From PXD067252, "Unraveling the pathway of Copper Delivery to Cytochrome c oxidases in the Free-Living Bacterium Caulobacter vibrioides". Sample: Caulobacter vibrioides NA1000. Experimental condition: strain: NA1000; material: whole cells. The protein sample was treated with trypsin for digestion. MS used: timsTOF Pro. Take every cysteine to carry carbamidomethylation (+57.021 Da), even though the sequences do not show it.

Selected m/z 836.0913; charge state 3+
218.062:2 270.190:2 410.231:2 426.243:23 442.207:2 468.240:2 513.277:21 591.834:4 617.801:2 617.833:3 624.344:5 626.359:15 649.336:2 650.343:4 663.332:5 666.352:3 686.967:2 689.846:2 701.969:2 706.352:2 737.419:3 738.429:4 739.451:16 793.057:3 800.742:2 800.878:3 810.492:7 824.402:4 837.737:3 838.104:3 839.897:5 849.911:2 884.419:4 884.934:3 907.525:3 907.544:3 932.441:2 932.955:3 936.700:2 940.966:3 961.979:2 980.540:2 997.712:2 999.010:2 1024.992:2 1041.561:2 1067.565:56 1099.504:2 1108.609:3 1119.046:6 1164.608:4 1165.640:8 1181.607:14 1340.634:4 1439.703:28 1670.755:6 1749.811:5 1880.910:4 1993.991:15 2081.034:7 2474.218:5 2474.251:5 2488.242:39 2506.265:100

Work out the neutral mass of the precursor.
Neutral mass: 2505.252 Da; formula: (m/z − 1.00728) × 3.

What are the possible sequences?
LRPGAEIVASNGCNPCAILSPGPR, firm

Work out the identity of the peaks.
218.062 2 n/a
270.190 2 b2+
410.231 2 n/a
426.243 23 y4+
442.207 2 n/a
468.240 2 n/a
513.277 21 y5+
591.834 4 n/a
617.801 2 n/a
617.833 3 n/a
624.344 5 b6+
626.359 15 y6+
649.336 2 n/a
650.343 4 n/a
663.332 5 b13++
666.352 3 n/a
686.967 2 n/a
689.846 2 n/a
701.969 2 n/a
706.352 2 n/a
737.419 3 b7+
738.429 4 n/a
739.451 16 y7+
793.057 3 n/a
800.742 2 n/a
800.878 3 n/a
810.492 7 y8+
824.402 4 n/a
837.737 3 n/a
838.104 3 n/a
839.897 5 b16-H2O++
849.911 2 n/a
884.419 4 b17++
884.934 3 n/a
907.525 3 n/a
907.544 3 b9+
932.441 2 b18-NH3++
932.955 3 y18-H2O++
936.700 2 n/a
940.966 3 b18++
961.979 2 n/a
980.540 2 n/a
997.712 2 n/a
999.010 2 n/a
1024.992 2 n/a
1041.561 2 n/a
1067.565 56 y10+
1099.504 2 n/a
1108.609 3 b11+
1119.046 6 y22++
1164.608 4 n/a
1165.640 8 b12+
1181.607 14 y11+
1340.634 4 n/a
1439.703 28 b14+
1670.755 6 y16+
1749.811 5 b17-H2O+
1880.910 4 b18+
1993.991 15 b19+
2081.034 7 b20+
2474.218 5 n/a
2474.251 5 n/a
2488.242 39 n/a
2506.265 100 precursor+

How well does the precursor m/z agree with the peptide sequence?
Compared with the calculated m/z (836.0933), the error amounts to -2.4 ppm.

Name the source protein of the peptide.
Prolyl endopeptidase family (CCNA_03801, A0A0H3CCK4), residues 370 to 393.